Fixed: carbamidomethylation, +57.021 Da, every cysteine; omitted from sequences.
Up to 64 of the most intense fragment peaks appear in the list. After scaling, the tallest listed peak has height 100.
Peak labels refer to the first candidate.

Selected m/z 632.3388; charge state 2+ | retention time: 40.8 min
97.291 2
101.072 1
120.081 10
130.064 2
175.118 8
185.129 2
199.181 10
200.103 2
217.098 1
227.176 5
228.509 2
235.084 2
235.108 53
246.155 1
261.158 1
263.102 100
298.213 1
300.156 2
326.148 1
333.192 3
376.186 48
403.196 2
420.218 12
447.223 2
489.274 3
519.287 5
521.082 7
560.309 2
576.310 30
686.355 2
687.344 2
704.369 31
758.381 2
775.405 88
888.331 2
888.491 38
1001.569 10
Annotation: 175.12: y1 +R, 246.16: y2 +A, 333.19: y3 +S, 420.22: y4 +S, 519.29: y5 +V, 576.31: y6 +G, 704.37: y7 +Q, 775.41: y8 +A, 888.49: y9 +I, 1001.57: y10 +L, 263.10: b2 +DF, 376.19: b3 +L, 489.27: b4 +I, 560.31: b5 +A, 403.20: y4-NH3, 686.36: y7-H2O, 687.34: y7-NH3, 758.38: y8-NH3, 235.11: a2, 185.13: internal IA, 199.18: internal LI-CO, 200.10: internal AQ, 227.18: internal LI, 261.16: internal FL, 298.21: internal LIA, 101.07: imm. Q, 120.08: imm. F
Proposed sequence: DFLIAQGVSSAR
Estimated probability: 99%
Mods: none
Calculated monoisotopic mass: 1262.6619 Da
Precursor mass error: +0.9 ppm
Intensity explained: 95%
Bonds covered: 10 of 11
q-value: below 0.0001
Species: Caulobacter vibrioides
Neutral mass: 1262.663 Da
Residues the ladder does not order: D1-F2

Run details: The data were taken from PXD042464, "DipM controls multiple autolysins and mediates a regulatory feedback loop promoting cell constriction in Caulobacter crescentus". The origin of the sample is Caulobacter vibrioides. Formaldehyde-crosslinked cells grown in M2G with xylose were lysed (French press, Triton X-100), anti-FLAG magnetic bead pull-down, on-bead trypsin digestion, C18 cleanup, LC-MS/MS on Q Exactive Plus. Sample details: strain: NA1000 derivative; material: cells; extract: anti-FLAG co-immunoprecipitation after formaldehyde crosslinking. Proteins were subjected to digestion with trypsin. Note that the data were acquired on Q Exactive Plus with HCD fragmentation.